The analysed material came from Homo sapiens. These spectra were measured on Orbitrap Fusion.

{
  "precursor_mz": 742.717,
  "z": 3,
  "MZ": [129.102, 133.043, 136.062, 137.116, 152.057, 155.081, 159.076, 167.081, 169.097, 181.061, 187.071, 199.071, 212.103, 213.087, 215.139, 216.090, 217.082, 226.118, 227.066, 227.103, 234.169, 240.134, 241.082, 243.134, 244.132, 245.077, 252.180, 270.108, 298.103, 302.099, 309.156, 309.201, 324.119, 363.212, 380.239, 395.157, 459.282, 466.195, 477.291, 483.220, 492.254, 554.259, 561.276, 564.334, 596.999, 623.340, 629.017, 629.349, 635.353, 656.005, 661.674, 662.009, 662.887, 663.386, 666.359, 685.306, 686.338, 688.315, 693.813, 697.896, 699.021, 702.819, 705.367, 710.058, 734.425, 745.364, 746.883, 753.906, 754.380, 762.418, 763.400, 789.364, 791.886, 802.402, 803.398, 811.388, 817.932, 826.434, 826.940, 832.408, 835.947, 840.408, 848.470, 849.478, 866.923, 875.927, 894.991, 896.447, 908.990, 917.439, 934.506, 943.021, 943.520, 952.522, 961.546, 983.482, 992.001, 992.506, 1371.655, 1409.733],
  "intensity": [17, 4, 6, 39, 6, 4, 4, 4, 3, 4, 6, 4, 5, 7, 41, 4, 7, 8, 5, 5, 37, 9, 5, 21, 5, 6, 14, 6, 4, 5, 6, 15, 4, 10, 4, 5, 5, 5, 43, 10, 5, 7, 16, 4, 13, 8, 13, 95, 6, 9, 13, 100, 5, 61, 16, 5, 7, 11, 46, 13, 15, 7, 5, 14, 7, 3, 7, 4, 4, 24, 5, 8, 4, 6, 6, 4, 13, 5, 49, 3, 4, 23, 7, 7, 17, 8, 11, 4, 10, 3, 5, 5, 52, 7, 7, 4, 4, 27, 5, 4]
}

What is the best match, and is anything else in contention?
LEPK(+8)EES(ph)PTR(+10)INGSIPAGPK(+8)
Chance of being right: 99%

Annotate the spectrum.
{"252.180": "y2 +PK(+8)", "309.201": "y3 +G", "380.239": "y4 +A", "477.291": "y5 +P", "734.425": "y8 +GSI", "848.470": "y9 +N", "961.546": "y10 +I", "564.334": "y11^2+ +R(+10)", "663.386": "y13^2+ +PT", "875.927": "y16^2+ +EES(ph)", "992.506": "y18^2+ +PK(+8)", "662.009": "y18^3+", "243.134": "b2 +LE", "137.116": "y1-H2O", "234.169": "y2-H2O", "363.212": "y4-NH3", "762.418": "y15-H3PO4^2+", "802.402": "y15-H2O^2+", "826.940": "y16-H3PO4^2+", "894.991": "y17-H3PO4^2+", "803.398": "b7-H3PO4", "826.434": "b15-H3PO4^2+", "866.923": "b15-NH3^2+", "215.139": "a2", "710.058": "prec-H3PO4^3+", "226.118": "int PAG", "492.254": "int EPK(+8)E", "849.478": "y9 isotope"}